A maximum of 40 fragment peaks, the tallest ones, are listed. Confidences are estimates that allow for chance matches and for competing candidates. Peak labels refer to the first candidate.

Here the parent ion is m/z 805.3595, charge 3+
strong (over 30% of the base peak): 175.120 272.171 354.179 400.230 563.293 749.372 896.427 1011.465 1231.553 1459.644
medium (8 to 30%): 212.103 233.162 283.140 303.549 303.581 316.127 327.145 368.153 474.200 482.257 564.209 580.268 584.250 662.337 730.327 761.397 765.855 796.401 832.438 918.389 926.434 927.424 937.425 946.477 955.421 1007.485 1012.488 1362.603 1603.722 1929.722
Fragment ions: {"y1": 175.120, "int PGG": 212.103, "y2": 272.171, "int QPG": 283.140, "int WE": 316.127, "b3-H2O": 327.145, "int PGGAA": 354.179, "y3": 400.230, "b4": 474.200, "y4": 563.293, "int PMGYD": 564.209, "b5-H2O": 584.250, "y11²⁺": 730.327, "y5": 749.372, "y12²⁺": 765.855, "b10-H2O": 937.425, "b10": 955.421, "y7": 1011.465, "y9": 1231.553, "y10": 1362.603, "y11": 1459.644}
Best candidate: GTWEQPGGAAPMGYDFWYQPR 99%
PTMs: none
Monoisotopic mass: 2413.0586 Da
Mass error: -0.8 ppm
Intensity explained: 63%
Bond coverage: 11 of 20
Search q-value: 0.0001
From protein: Methanethiol oxidase (SELENBP1, Q2KJ32)
Precursor neutral mass: 2413.057 Da
Residues whose order the peaks leave open: G1-E4, Q5-A9, G13-Y14, D15-F16

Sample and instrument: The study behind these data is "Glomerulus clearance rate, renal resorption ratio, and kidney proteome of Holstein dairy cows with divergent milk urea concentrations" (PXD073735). The biological source of the sample is Bos taurus. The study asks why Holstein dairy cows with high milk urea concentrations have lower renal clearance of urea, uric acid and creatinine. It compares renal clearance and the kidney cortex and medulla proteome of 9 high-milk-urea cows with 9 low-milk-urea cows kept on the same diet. Sample conditions: strain: German Holstein; material: kidney cortex and medulla; medium: total mixed ration, 15% crude protein. Cleavage enzyme: trypsin. The mass spectrometer used for acquisition was Q Exactive HF.